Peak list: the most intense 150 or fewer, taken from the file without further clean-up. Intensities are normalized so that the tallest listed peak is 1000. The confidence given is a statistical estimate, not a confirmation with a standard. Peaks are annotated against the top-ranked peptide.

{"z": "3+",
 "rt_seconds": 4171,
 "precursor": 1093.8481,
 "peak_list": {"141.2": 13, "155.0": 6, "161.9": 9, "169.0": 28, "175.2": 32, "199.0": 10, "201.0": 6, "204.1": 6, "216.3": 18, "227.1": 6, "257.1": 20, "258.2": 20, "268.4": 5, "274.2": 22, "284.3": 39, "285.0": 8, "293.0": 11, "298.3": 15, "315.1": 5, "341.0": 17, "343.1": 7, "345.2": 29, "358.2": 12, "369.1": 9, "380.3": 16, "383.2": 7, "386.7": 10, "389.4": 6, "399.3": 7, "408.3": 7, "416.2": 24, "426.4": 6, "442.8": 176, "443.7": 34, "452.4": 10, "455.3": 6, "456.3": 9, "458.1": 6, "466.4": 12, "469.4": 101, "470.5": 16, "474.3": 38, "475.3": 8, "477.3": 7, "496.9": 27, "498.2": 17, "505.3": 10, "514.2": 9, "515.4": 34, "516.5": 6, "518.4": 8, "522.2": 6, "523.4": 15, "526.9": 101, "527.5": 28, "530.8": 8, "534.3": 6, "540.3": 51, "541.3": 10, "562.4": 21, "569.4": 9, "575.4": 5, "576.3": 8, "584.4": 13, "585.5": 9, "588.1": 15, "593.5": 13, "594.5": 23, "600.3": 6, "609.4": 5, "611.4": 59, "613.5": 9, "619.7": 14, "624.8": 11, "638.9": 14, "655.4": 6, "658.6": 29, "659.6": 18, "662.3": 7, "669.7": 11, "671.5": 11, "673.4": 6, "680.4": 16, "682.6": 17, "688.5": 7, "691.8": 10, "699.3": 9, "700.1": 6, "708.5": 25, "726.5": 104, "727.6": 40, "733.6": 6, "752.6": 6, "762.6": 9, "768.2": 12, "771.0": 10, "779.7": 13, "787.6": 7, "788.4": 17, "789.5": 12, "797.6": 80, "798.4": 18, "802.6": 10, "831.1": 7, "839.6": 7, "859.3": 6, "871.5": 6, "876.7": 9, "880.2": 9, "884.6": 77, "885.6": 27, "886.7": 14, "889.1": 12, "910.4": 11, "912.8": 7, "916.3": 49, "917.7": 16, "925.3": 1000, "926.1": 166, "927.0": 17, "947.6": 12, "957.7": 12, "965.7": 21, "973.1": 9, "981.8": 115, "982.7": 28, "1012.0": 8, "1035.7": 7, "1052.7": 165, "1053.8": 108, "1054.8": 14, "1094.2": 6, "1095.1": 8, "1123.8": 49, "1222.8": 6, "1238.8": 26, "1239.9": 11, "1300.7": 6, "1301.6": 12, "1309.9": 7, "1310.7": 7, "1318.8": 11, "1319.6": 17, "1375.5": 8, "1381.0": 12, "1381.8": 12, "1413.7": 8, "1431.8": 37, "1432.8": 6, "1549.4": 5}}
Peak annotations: y1 175.2, y2 274.2, y4 474.3, y6 658.6, y8 884.6, y8 2+ 442.8, y10 2+ 526.9, y11 1123.8, y11 2+ 562.4, y12 1238.8, y19 2+ 925.3, y20 2+ 981.8, b4 416.2, b5 515.4, b15 1431.8, y9-H2O 2+ 469.4, y19-H2O 2+ 916.3, y10 or y22 2+ 1052.7, y4 13C 475.3, b5 13C 516.5, y8 13C 885.6, y12 13C 1239.9, b15 13C 1432.8
Possible peptides: {"SQEAVSDAGSEDAAIPGEGQAADAPAPEAIEAVR": "90%"}
PTMs: none
Molecular formula: C135H215N39O56
Precursor error: +1.5 ppm
Intensity explained: 52%
Bonds covered: 12 of 33
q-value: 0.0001
Protein: Ribonuclease E (rne, B7KYL2)
Location: 133-166
Protein's organism: Methylorubrum extorquens
Observed mass: 3278.522 Da

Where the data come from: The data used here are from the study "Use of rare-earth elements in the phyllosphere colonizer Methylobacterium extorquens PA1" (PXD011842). The sample comes from Methylorubrum extorquens PA1. Sample conditions: strain: PA1; material: bacterial cells. Peptides were generated by digestion with trypsin. Run on Orbitrap Fusion, fragmented with HCD. Low-resolution MS/MS; allow 0.5 m/z on fragment masses.